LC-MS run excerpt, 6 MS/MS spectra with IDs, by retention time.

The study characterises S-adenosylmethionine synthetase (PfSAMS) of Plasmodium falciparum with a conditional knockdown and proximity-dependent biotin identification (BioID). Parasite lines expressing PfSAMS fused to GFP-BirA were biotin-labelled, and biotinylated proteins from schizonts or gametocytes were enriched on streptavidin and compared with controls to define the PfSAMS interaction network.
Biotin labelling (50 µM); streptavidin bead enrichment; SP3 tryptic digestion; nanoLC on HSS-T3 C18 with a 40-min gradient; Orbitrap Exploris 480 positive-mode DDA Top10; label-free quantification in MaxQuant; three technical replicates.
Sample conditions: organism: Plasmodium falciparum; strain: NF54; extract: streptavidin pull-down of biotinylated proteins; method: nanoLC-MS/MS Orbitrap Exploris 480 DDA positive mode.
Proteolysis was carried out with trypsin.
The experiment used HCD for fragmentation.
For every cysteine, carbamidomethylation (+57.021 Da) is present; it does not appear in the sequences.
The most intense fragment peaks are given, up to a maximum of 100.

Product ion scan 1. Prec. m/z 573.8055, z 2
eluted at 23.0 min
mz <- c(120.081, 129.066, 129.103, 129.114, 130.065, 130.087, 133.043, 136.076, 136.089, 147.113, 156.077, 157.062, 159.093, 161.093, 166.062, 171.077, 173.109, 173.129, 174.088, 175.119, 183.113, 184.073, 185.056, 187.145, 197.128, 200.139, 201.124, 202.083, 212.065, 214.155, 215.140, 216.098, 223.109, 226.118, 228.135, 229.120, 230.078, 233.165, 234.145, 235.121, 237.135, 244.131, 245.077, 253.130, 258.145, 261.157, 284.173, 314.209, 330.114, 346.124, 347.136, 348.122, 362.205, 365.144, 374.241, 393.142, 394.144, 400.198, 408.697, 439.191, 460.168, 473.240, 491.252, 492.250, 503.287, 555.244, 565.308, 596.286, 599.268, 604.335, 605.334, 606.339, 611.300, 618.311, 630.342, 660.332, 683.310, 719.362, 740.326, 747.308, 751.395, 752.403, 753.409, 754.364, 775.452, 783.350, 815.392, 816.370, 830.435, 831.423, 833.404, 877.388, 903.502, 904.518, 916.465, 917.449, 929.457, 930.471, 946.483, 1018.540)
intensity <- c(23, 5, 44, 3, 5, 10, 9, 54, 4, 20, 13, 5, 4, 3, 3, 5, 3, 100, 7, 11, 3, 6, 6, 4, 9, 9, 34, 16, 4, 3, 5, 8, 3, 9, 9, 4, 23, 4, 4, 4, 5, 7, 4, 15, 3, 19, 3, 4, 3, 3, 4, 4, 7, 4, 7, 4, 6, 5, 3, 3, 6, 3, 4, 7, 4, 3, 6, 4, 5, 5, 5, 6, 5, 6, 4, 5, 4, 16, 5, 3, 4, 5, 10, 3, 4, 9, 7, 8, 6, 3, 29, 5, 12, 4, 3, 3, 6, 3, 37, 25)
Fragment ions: 147.113 is y1, 261.157 is y2, 374.241 is y3, 503.287 is y4, 618.311 is y5, 719.362 is y6, 833.404 is y7, 946.483 is y8, 201.124 is b2, 314.209 is b3, 129.103 is y1-H2O, 130.087 is y1-NH3, 244.131 is y2-NH3, 815.392 is y7-H2O, 816.370 is y7-NH3, 408.697 is y7-NH3++, 929.457 is y8-NH3, 183.113 is b2-H2O, 173.129 is a2, 346.124 is internal TDE, 460.168 is internal NTDE
Sequence: SIINTDEINK
Estimated probability: 99%
Alternatives: none

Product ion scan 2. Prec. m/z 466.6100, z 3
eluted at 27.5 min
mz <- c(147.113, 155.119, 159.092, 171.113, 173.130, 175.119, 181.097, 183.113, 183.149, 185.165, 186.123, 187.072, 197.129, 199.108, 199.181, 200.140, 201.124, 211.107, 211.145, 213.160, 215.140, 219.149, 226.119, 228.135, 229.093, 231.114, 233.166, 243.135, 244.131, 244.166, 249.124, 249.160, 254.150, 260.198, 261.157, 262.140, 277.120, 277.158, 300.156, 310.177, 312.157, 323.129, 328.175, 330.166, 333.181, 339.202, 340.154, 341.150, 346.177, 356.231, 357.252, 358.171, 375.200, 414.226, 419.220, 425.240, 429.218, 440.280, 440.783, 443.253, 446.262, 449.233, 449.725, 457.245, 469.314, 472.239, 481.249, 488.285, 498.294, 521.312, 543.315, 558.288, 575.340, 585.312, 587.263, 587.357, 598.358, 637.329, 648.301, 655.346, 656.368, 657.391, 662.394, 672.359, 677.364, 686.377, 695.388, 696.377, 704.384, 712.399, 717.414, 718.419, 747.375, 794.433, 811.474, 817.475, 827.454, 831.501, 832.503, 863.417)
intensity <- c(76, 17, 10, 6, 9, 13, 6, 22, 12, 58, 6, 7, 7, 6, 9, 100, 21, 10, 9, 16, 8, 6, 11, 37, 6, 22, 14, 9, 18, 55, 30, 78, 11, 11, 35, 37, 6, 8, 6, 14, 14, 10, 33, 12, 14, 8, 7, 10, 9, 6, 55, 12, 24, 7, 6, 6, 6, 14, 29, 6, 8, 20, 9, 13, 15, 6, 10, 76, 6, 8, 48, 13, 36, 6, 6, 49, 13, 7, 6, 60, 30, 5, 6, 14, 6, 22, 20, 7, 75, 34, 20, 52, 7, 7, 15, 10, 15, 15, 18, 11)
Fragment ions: 147.113 is y1, 261.157 is y2, 375.200 is y3, 488.285 is y4, 587.357 is y5, 356.231 is b3, 469.314 is b4, 598.358 is b5, 712.399 is b6, 811.474 is b7, 244.131 is y2-NH3, 358.171 is y3-NH3, 339.202 is b3-NH3
Sequence: KLNLENVVLNNK
Estimated probability: 99%
Alternatives: none

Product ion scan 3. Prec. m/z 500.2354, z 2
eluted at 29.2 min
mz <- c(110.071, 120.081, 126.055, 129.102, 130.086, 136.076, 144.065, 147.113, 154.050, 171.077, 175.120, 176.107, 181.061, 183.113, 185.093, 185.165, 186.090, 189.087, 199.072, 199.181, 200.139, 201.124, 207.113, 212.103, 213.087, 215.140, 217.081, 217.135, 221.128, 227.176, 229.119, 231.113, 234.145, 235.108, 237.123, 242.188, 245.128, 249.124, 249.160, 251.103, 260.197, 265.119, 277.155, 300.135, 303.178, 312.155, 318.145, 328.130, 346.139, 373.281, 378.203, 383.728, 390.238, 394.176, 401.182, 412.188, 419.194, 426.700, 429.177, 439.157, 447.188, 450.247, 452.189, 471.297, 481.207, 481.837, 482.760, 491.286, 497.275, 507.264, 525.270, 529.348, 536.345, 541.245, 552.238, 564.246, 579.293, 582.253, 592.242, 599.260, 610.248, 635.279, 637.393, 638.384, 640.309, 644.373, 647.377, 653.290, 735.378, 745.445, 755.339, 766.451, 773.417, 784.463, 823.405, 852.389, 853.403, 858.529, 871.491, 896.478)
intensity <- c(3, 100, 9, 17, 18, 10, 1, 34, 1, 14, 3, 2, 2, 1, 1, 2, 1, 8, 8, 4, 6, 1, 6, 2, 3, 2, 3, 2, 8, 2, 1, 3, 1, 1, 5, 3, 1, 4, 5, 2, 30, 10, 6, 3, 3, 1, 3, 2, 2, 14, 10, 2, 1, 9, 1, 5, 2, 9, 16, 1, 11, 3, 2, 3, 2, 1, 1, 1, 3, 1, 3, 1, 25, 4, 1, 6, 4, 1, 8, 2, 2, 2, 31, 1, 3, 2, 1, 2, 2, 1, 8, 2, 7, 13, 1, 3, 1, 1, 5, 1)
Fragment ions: 147.113 is y1, 234.145 is y2, 394.176 is y3, 541.245 is y4, 640.309 is y5, 755.339 is y6, 852.389 is y7, 426.700 is y7++, 245.128 is b2, 129.102 is y1-H2O, 130.086 is y1-NH3, 217.135 is a2, 312.155 is internal PDV, 120.081 is immonium F
Sequence: FPDVFCSK
Estimated probability: 99%
Alternatives: none
Likely interfering peptide: ADHDLTIGVEFGAR, charge 3, m/z 500.92; its peaks: 175.120 is y1, 303.178 is y3, 439.157 is b4, 450.247 is y4, 552.238 is b5, 579.293 is y5, 653.290 is b6, 735.378 is y7

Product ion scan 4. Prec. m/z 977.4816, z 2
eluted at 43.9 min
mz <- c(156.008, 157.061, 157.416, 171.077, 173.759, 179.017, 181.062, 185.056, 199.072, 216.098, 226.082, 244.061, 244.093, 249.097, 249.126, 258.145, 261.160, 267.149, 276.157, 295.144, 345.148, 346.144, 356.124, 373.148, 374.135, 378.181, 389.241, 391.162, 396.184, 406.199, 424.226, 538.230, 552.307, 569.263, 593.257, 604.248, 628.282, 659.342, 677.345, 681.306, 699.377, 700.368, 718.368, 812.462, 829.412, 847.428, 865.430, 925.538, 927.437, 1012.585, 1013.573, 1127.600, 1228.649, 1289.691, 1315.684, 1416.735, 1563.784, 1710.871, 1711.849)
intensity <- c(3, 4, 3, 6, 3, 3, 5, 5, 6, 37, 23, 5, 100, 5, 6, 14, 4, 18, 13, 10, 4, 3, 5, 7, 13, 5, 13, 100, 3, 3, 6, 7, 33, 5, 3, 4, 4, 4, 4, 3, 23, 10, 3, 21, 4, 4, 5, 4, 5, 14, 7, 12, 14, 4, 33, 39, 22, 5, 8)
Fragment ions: 276.157 is y2, 389.241 is y3, 552.307 is y4, 699.377 is y5, 812.462 is y6, 925.538 is y7, 1012.585 is y8, 1127.600 is y9, 1228.649 is y10, 1315.684 is y11, 1416.735 is y12, 1563.784 is y13, 1710.871 is y14, 244.093 is b2, 391.162 is b3, 538.230 is b4, 258.145 is y2-H2O, 847.428 is y14-NH3++, 226.082 is b2-H2O, 373.148 is b3-H2O, 374.135 is b3-NH3, 216.098 is a2, 249.126 is internal FT, 261.160 is internal LF, 267.149 is internal FF-CO, 295.144 is internal FF, 406.199 is internal YIE, 424.226 is internal LFY
Sequence: NEFFTSTDSILFYIEK
Estimated probability: 99%
Alternatives: none

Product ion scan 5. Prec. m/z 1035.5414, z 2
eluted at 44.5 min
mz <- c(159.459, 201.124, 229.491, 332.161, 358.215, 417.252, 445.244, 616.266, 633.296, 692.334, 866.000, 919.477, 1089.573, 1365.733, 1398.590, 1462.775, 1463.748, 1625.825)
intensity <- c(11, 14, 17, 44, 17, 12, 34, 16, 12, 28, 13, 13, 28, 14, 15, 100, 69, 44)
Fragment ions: 692.334 is y6, 919.477 is y9, 1089.573 is y11, 1365.733 is y13, 1462.775 is y14, 1625.825 is y15, 332.161 is b3, 445.244 is b4, 417.252 is a4, 358.215 is internal PFI
Sequence: SPFIYPLYGLGGIPEGFSR
Estimated probability: 90%
Alternatives: none

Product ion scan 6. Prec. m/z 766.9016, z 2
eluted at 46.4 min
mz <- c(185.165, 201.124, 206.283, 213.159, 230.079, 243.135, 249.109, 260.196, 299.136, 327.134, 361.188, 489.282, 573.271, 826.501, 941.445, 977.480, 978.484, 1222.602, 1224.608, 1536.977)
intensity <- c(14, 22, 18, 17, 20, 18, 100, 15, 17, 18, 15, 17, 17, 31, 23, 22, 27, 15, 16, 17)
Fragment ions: 249.109 is y2, 327.134 is b2, 573.271 is b4, 941.445 is b8-H2O, 299.136 is a2
Sequence: YYFVDLGTILVTE
Estimated probability: 90%
Alternatives: none